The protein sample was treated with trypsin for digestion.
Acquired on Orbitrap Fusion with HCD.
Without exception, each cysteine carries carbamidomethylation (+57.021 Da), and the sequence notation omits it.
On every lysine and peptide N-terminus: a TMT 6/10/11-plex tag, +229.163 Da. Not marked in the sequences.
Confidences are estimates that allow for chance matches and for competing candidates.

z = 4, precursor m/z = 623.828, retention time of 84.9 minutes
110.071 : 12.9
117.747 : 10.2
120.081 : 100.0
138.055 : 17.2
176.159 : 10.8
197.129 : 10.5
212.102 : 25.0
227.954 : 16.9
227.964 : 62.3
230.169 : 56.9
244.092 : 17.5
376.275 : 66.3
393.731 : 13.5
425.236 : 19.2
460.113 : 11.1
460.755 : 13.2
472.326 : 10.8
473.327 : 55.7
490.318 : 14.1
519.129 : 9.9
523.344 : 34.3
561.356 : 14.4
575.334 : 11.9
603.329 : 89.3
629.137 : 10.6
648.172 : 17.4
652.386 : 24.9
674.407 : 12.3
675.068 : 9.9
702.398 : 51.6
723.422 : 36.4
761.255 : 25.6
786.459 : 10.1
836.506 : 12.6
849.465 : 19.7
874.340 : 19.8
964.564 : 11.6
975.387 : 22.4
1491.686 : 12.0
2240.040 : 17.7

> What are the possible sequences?
ATSNVFAM(ox)FDQAQIAEFK
Reliability: 99%

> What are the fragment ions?
Imm-F at 120.081 | b4 at 603.329 | y1 at 376.275 | tag ion at 230.169 | b5 at 702.398 | y4 at 723.422 | y2 at 523.344 | y3 at 652.386 | b6 at 849.465 | internal DQ at 244.092 | y5 at 836.506 | a5 at 674.407 | a4 at 575.334 | y6 at 964.564

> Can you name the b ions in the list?
b4, b5 and b6.

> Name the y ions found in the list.
y1, y2, y3, y4, y5 and y6.

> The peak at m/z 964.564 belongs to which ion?
Identity of m/z 964.564: y6 - the last 6 residues (QIAEFK), charge 1+.